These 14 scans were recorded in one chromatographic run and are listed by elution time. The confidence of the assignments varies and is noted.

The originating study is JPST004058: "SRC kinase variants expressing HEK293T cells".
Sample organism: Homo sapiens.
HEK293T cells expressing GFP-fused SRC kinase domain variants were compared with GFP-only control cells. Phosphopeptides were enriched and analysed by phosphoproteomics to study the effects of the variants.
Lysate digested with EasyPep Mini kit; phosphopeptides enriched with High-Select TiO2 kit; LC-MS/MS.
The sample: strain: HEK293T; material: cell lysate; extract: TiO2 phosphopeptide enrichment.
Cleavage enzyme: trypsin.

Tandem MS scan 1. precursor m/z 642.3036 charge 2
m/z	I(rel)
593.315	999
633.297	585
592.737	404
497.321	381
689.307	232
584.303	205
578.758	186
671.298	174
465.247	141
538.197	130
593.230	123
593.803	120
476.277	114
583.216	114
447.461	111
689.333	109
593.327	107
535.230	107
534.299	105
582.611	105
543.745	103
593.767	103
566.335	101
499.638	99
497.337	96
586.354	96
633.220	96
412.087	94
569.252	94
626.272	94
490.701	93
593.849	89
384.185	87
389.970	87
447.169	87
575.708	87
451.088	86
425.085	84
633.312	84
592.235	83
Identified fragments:
- p-H3PO4^2, 593.315
- p-H2O^2, 633.297
- y4, 497.321
- b7-H3PO4, 689.307
- y5-H3PO4, 566.335
- b10^2, 569.252
Candidate: ESTSSKS(+79.97)PPRK
Match confidence: favoured
Also possible: nothing close

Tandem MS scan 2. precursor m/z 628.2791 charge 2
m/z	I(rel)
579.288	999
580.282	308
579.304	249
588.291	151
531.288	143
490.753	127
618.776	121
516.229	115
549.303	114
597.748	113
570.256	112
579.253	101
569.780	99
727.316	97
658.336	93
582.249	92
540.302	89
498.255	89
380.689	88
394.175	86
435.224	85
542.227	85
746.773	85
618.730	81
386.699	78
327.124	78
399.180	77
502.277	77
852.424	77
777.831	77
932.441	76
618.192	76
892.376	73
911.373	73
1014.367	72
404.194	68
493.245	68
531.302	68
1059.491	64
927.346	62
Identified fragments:
- p-H3PO4^2, 579.288
- y5, 588.291
- y3, 404.194
Candidate: RSLSGS(+79.97)SPC(+57.02)PK
Match confidence: outside chance
Also possible: RSLS(+79.97)GSSPC(+57.02)PK (outside chance); RS(+79.97)LSGSSPC(+57.02)PK (outside chance); RSLSGSS(+79.97)PC(+57.02)PK (outside chance)
Localization is not certain.

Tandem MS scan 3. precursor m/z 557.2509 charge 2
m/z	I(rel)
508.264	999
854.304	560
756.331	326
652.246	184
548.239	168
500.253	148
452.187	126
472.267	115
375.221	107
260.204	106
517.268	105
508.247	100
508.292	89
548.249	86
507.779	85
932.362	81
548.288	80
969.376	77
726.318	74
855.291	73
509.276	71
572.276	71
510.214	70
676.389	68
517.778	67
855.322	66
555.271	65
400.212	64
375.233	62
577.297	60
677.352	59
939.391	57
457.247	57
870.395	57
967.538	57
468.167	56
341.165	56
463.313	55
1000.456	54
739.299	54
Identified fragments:
- p-H3PO4^2, 508.264
- b7, 854.304
- y6, 756.331
- y3, 375.221
- p-H2O^2, 548.249
- b5, 572.276
- y8-H2O, 939.391
- b4, 457.247
- y6-NH3, 739.299
Candidate: RNSVDS(+79.97)DLK
Match confidence: probable
Also possible: RNS(+79.97)VDSDLK (outside chance)
Localization is not certain.
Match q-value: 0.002

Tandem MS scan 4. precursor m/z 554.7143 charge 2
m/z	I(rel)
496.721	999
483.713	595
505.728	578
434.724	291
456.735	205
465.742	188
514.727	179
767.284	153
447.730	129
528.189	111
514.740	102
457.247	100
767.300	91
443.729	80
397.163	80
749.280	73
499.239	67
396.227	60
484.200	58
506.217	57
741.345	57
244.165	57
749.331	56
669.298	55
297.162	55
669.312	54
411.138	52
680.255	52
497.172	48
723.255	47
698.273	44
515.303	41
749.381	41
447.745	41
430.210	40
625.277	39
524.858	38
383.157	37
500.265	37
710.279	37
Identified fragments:
- p-H3PO4^2, 505.728
- b6-H3PO4, 767.284
- y6-H3PO4, 767.300
- b4-H3PO4, 499.239
- y2, 244.165
- b3, 411.138
- b5-H2O, 680.255
- b5, 698.273
Candidate: SRS(+79.97)WTS(+79.97)PK
Match confidence: uncertain
Also possible: S(+79.97)RSWTS(+79.97)PK (uncertain); S(+79.97)RSWT(+79.97)SPK (outside chance)
Localization is not certain.

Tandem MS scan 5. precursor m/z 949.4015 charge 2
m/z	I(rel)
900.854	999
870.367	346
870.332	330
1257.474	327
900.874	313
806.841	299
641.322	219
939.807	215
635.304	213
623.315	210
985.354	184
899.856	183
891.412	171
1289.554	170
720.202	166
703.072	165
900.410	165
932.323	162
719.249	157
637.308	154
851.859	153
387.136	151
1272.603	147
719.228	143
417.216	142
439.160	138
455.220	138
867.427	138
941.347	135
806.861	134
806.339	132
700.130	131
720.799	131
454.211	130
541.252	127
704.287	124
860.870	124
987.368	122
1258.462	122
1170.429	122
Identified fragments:
- y18^2, 870.367
- y8, 870.332
- y12, 1257.474
- b8, 641.322
- b8-H2O, 623.315
- y9, 985.354
- p-H3PO4^2, 900.410
- y3, 439.160
- b6, 455.220
- y16^2, 806.339
- y11, 1170.429
Candidate: SAGAPASVSGQDADGSTS(+79.97)PR
Match confidence: uncertain
Also possible: SAGAPASVSGQDADGS(+79.97)TSPR (outside chance); SAGAPASVSGQDADGST(+79.97)SPR (outside chance)
Localization is not certain.

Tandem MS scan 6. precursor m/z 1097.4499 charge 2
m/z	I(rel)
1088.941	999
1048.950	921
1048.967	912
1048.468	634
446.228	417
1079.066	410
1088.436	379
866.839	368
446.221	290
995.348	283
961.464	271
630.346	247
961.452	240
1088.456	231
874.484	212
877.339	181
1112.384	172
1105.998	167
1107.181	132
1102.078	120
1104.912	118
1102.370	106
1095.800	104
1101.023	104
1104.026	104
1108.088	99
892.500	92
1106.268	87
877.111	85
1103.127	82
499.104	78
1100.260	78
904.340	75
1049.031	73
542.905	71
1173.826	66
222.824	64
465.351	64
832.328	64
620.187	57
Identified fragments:
- p-NH3^2, 1088.941
- p-H3PO4^2 isotope, 1048.967
- p-H3PO4^2, 1048.468
- y4, 446.228
- p-H2O^2, 1088.436
- b9, 995.348
- y6, 630.346
- y9, 961.452
Candidate: (-17.03)-QRGS(+79.97)ETGSETHESDLAPSDK
Match confidence: outside chance
Also possible: (-17.03)-QRGSETGS(+79.97)ETHESDLAPSDK (outside chance); (-17.03)-QRGSET(+79.97)GSETHESDLAPSDK (outside chance)
Localization is not certain.

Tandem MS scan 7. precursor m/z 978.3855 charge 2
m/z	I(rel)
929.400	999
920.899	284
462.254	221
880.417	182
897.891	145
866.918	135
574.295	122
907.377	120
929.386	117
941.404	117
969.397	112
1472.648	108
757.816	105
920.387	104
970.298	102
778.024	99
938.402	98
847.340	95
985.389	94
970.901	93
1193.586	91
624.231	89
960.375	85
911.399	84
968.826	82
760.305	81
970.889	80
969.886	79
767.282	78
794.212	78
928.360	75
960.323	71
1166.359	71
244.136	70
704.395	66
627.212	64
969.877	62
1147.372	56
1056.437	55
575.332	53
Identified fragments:
- p-H3PO4^2, 929.400
- y4, 462.254
- p-H2O^2, 969.397
- b6, 794.212
- b2, 244.136
- y6, 704.395
- b5, 627.212
- p-NH3^2, 969.877
- y5, 575.332
Candidate: RSS(+79.97)DTS(+79.97)GNEASEIESVK
Match confidence: outside chance
Also possible: RS(+79.97)SDTS(+79.97)GNEASEIESVK (outside chance); RSS(+79.97)DTSGNEAS(+79.97)EIESVK (outside chance); RSSDT(+79.97)S(+79.97)GNEASEIESVK (outside chance)
Localization is not certain.

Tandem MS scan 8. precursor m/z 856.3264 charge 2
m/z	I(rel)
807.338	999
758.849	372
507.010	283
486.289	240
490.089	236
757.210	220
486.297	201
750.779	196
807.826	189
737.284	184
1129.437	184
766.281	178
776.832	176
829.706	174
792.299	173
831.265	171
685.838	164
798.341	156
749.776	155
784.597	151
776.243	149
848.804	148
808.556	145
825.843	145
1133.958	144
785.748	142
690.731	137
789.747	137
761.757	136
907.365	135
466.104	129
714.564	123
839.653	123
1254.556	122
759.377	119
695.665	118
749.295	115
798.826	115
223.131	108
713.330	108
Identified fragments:
- p-H3PO4^2, 807.338
- y4, 486.289
- b6-H3PO4, 749.295
Candidate: RSC(+57.02)FES(+79.97)S(+79.97)PDPELK
Match confidence: uncertain
Also possible: RS(+79.97)C(+57.02)FESS(+79.97)PDPELK (outside chance)
Localization is not certain.

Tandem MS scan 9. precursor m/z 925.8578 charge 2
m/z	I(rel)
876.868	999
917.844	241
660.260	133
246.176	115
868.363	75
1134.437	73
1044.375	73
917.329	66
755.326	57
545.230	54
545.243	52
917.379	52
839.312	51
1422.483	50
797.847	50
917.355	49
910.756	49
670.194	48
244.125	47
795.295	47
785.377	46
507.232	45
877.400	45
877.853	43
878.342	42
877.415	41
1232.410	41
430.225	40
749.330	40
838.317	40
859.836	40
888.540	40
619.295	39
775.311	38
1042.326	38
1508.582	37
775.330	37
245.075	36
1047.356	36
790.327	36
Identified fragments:
- p-H3PO4^2, 876.868
- b5, 660.260
- b9-H3PO4, 1134.437
- y8, 1044.375
- p-NH3^2, 917.329
- b4, 545.230
- b9, 1232.410
- y5, 619.295
- y12^2, 775.311
- internal ED, 245.075
Candidate: WDKDDFES(+79.97)EEEDVK
Match confidence: probable
Also possible: nothing close
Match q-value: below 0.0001

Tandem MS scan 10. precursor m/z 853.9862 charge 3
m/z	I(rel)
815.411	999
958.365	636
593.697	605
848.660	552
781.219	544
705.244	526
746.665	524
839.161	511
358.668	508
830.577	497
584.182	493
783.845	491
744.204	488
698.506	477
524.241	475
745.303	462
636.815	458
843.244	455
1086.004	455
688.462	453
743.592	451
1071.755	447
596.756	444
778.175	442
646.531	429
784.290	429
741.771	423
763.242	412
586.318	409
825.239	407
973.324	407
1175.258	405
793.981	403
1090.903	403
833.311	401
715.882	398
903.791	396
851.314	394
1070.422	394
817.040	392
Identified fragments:
- b8-H3PO4, 833.311
Candidate: GRSSES(+79.97)SC(+57.02)GVDGDY(+79.97)EDAELNPR
Match confidence: outside chance
Also possible: GRSSESS(+79.97)C(+57.02)GVDGDY(+79.97)EDAELNPR (outside chance); GRSS(+79.97)ESSC(+57.02)GVDGDY(+79.97)EDAELNPR (outside chance); GRS(+79.97)SESSC(+57.02)GVDGDY(+79.97)EDAELNPR (outside chance)
Localization is not certain.

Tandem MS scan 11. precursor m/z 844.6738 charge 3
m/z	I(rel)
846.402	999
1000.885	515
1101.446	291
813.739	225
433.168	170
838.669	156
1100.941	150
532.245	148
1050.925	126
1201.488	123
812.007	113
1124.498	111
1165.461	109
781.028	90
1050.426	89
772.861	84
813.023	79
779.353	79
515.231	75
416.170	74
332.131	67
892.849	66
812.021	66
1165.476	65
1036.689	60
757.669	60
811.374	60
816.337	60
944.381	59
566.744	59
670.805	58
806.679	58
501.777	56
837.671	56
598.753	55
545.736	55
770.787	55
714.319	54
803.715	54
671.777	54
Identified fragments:
- y17^2, 1000.885
- b20-NH3^2, 1101.446
- b4, 433.168
- p-H2O^3, 838.669
- y19^2, 1100.941
- b5, 532.245
- y18^2 isotope, 1050.925
- p-H3PO4^3, 812.007
- y20^2, 1165.461
- y18^2, 1050.426
- b3, 332.131
- y15^2, 892.849
Candidate: MAETVDTSEMVNGATEQRTS(+79.97)S(+79.97)K
Match confidence: outside chance
Also possible: MAETVDTS(+79.97)EMVNGATEQRTSS(+79.97)K (outside chance); MAETVDTS(+79.97)EMVNGATEQRTS(+79.97)SK (outside chance); MAETVDTSEMVNGAT(+79.97)EQRTSS(+79.97)K (outside chance)
Localization is not certain.

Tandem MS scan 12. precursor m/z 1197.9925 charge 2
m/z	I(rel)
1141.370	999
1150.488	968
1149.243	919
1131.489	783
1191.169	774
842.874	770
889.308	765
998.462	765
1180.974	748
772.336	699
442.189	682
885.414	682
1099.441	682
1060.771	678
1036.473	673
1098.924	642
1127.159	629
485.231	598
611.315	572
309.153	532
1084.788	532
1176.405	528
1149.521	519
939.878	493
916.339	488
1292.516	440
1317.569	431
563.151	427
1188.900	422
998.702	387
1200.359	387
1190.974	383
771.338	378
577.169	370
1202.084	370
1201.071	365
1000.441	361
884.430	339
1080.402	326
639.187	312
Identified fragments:
- y18^2, 1098.924
- b5, 485.231
- y5, 611.315
- b3-H2O, 309.153
- b8, 916.339
- y6, 771.338
- y7, 884.430
Candidate: TPQASTY(+79.97)SYETSDLC(+57.02)YTAEK
Match confidence: uncertain
Also possible: TPQASTYSY(+79.97)ETSDLC(+57.02)YTAEK (outside chance)
Localization is not certain.

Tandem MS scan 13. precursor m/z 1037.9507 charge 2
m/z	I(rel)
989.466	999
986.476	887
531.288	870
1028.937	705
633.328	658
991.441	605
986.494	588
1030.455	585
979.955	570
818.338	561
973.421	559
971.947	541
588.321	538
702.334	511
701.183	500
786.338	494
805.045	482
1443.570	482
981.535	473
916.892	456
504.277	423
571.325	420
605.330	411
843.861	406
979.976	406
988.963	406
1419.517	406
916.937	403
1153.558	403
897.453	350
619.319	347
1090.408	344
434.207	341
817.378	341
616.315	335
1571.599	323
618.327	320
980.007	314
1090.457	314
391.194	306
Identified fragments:
- y5, 531.288
- p-H2O^2, 1028.937
- b6, 633.328
- b10-H3PO4, 991.441
- y10, 986.494
- b7-H2O, 702.334
- b5, 504.277
- a6, 605.330
- p-H3PO4^2, 988.963
- y18-H3PO4^2, 916.937
- b8-H2O, 817.378
- y15, 1571.599
- y6, 618.327
- b4, 391.194
Candidate: GSVFLESDSS(+79.97)PPSSSDAGLR
Match confidence: uncertain
Also possible: GSVFLES(+79.97)DSSPPSSSDAGLR (outside chance); GSVFLESDS(+79.97)SPPSSSDAGLR (outside chance)
Localization is not certain.

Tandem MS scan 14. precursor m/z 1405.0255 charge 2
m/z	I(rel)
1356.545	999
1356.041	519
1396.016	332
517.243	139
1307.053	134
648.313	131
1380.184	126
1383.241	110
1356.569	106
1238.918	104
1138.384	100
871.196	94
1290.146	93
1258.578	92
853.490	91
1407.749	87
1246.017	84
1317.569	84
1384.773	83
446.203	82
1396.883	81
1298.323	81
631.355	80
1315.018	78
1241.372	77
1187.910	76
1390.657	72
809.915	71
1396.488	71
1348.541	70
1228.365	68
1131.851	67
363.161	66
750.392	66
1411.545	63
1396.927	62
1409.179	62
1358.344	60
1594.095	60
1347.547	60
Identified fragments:
- p-H3PO4^2 isotope, 1356.545
- p-H3PO4^2, 1356.041
- p-H2O^2, 1396.016
- b5-H2O, 517.243
- b4-H2O, 446.203
- y5, 631.355
- b3, 363.161
Candidate: NTFTAWSDEES(+79.97)DY(+79.97)EIDDRDVNK
Match confidence: outside chance
Also possible: NTFTAWS(+79.97)DEESDY(+79.97)EIDDRDVNK (outside chance); NTFT(+79.97)AWSDEESDY(+79.97)EIDDRDVNK (outside chance); NTFTAWS(+79.97)DEES(+79.97)DYEIDDRDVNK (outside chance)
Localization is not certain.